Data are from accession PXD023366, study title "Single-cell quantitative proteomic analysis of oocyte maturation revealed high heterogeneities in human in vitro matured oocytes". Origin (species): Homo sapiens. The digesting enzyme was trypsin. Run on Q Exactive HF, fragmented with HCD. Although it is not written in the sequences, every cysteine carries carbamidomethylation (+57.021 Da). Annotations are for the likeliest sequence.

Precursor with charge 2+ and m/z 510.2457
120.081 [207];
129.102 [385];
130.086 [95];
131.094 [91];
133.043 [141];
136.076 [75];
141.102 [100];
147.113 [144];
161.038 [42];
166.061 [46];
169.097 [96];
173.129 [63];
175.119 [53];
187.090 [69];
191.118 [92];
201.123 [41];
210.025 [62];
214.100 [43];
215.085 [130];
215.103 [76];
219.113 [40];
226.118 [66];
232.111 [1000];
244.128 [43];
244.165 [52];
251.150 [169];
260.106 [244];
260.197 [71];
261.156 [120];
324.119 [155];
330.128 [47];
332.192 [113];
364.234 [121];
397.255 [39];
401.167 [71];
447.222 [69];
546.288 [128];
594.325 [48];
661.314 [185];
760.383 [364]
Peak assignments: 232.111 -> a2, 129.102 -> y1-H2O, 760.383 -> y7, 260.106 -> b2, 661.314 -> y6, 147.113 -> y1, 133.043 -> a1, 546.288 -> y5, 261.156 -> y2, 332.192 -> y3, 130.086 -> y1-NH3, 215.103 -> int VD, 401.167 -> int DVDA, 447.222 -> y4, 330.128 -> int DVD, 244.128 -> y2-NH3
Leading candidate: CVVDVDANK
Estimated probability: 99%
Other candidates: none in contention
Modified residues: only the fixed ones; Molecular formula: C41H70N12O16S; Calculated mass: 1018.4753 Da; Intensity explained: 62%; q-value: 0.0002; Species: Homo sapiens; Measured neutral mass: 1018.477 Da; Order taken from the database: C1-V2